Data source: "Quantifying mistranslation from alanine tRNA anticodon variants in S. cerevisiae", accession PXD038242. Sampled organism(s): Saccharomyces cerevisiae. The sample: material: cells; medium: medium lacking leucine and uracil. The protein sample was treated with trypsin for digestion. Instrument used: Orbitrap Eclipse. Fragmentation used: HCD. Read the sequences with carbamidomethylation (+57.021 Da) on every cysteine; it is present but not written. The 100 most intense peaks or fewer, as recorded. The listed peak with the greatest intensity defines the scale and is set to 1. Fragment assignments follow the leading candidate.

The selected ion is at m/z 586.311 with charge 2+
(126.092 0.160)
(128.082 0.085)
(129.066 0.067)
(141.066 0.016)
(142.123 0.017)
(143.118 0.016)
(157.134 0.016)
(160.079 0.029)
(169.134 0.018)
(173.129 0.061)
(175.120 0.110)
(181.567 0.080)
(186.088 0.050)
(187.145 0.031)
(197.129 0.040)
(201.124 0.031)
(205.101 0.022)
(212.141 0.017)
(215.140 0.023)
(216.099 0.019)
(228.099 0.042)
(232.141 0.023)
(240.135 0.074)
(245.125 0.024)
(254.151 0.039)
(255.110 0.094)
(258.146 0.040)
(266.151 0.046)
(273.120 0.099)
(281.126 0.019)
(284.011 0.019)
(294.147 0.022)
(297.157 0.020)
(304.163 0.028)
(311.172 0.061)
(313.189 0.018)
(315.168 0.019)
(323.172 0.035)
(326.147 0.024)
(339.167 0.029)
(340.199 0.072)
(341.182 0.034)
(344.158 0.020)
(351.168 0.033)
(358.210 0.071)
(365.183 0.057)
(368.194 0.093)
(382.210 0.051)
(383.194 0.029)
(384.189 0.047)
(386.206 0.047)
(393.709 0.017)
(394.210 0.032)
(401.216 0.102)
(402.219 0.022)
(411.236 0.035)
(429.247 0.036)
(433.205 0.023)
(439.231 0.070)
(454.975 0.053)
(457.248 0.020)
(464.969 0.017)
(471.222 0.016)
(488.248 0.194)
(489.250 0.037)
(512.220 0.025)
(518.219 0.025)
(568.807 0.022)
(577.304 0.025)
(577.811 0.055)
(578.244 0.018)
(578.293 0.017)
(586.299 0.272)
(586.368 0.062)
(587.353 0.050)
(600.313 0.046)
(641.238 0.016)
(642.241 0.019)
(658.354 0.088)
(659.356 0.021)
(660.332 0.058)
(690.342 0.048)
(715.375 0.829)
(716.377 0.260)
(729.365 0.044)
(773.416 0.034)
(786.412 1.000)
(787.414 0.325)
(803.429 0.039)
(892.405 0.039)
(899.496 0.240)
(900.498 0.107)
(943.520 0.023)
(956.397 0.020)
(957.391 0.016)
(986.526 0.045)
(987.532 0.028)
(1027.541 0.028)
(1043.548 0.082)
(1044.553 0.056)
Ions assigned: 126.092 is immonium K(ac)-NH3, 129.066 is b(2), 143.118 is immonium K(ac), 173.129 is internal SL-CO, 175.120 is y(1), 186.088 is b(3), 201.124 is internal SL, 216.099 is internal AGS, 240.135 is internal K[Acetyl]S-H2O, 245.125 is a(4), 255.110 is b(4)-H2O, 258.146 is internal K[Acetyl]S, 273.120 is b(4), 297.157 is internal GK[Acetyl]S-H2O, 304.163 is y(2), 315.168 is internal GK[Acetyl]S, 358.210 is a(5), 368.194 is b(5)-H2O, 384.189 is y(3)-NH3, 386.206 is b(5), 393.709 is y(7)++, 401.216 is y(3), 402.219 is y(3) M+1, 439.231 is b(6)-H2O, 471.222 is y(4)-NH3, 488.248 is y(4), 489.250 is y(4) M+1, 577.304 is precursor-H2O++, 658.354 is y(5), 659.356 is y(5) M+1, 715.375 is y(6), 716.377 is y(6) M+1, 786.412 is y(7), 787.414 is y(7) M+1, 899.496 is y(8), 900.498 is y(8) M+1, 986.526 is y(9), 987.532 is y(9) M+1, 1043.548 is y(10), 1044.553 is y(10) M+1
ID: GAGSLAGK[Acetyl]SPER [very high]
Mods: acetylation on K8; Theoretical neutral mass: 1170.5993 Da; Cleavages seen: 10 of 11; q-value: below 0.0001; Protein: 2-acyl-1-lysophosphatidylinositol acyltransferase (CST26, P38226); Observed mass: 1170.607 Da; Stretches of unproven order: G1-A2